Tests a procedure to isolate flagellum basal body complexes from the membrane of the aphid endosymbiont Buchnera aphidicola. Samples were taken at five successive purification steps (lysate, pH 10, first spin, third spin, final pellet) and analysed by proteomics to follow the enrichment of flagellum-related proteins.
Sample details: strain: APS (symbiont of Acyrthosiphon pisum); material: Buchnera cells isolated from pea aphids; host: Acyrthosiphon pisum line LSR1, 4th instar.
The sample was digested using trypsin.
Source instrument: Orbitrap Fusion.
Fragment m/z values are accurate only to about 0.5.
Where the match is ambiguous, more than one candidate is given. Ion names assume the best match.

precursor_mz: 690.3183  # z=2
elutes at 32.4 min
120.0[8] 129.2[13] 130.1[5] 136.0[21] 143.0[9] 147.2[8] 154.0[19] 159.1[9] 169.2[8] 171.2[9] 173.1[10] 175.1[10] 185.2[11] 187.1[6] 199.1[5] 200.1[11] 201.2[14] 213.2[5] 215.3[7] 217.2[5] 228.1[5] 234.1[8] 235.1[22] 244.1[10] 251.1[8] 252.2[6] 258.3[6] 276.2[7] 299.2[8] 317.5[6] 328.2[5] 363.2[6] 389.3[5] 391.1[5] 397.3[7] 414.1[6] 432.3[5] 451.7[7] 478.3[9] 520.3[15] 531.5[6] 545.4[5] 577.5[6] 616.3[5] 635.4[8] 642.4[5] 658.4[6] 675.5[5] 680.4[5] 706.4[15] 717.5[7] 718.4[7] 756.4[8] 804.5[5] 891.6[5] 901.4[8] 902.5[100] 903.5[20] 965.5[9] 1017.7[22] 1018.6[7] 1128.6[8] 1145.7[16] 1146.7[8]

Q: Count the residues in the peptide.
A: Residues: 12.

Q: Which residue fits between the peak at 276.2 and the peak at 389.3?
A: Delta = 113.1; match: leucine or isoleucine (L/I) (residue mass 113.1).

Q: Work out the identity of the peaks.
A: [(175.1, "y1"), (217.2, "b2-18"), (235.1, "b2"), (258.3, "y2-18"), (276.2, "y2"), (363.2, "b3"), (389.3, "y3"), (478.3, "b4"), (520.3, "y4"), (635.4, "y5"), (706.4, "y6"), (902.5, "y8"), (903.5, "y8+i"), (1017.7, "y9"), (1018.6, "y9+i"), (1128.6, "y10-17"), (1145.7, "y10"), (1146.7, "y10+i")]

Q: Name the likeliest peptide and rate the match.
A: SM[+15.9949]QDPVADMLTR
P(correct): 0.99

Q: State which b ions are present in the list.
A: b2, b3 and b4.

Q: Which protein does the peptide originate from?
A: Small ribosomal subunit protein uS8 (rpsH, P57577), residues 2 to 13.

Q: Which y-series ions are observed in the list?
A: y1, y2, y3, y4, y5, y6, y8, y9 and y10.